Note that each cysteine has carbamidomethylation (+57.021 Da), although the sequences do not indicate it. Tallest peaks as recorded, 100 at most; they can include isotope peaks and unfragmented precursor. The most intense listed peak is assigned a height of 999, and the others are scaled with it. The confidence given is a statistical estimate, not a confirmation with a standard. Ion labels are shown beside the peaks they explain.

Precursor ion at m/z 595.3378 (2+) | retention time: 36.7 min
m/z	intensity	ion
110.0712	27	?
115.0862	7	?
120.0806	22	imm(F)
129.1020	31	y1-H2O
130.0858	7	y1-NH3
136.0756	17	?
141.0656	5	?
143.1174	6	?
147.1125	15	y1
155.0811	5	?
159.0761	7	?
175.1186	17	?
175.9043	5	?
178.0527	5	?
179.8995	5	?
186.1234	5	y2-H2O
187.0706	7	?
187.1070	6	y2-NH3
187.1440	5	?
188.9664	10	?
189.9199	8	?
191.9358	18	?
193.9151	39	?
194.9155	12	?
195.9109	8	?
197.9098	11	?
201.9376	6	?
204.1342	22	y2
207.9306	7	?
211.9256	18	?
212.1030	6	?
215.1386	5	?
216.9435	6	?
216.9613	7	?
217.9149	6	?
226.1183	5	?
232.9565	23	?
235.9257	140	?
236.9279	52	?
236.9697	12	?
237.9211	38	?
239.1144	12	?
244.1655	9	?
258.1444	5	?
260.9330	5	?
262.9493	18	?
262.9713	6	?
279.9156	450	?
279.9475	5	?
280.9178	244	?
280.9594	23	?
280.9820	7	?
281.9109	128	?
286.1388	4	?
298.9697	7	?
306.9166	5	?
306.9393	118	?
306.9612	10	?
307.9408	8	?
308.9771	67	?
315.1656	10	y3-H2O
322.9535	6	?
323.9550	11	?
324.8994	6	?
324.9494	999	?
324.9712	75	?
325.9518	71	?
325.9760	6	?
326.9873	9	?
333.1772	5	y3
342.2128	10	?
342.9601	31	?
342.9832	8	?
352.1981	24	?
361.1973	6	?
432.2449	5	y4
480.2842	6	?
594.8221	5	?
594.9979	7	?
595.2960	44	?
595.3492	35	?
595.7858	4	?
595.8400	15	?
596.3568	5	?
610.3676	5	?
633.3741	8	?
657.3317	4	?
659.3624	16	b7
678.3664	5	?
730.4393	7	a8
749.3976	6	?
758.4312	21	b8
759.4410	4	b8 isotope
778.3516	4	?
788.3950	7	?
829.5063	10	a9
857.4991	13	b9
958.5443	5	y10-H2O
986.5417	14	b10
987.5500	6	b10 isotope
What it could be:
- RGGAGFIVVEGK, probability 90%
Mods: none
Elemental formula: C53H88N16O15
Explained intensity: 7%
Bonds covered: 5 of 11
Neutral mass: 1188.661 Da
Stretches of unproven order: R1-I7

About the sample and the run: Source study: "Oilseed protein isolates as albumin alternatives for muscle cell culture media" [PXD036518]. Recorded for this sample: organism: Brassica napus; material: rapeseed protein isolate; extract: alkaline extraction, acid precipitation, soluble at pH 7.2, ultrafiltration 3 kDa. The proteins had been digested by trypsin. MS/MS on Orbitrap Exploris 480, fragmentation by HCD.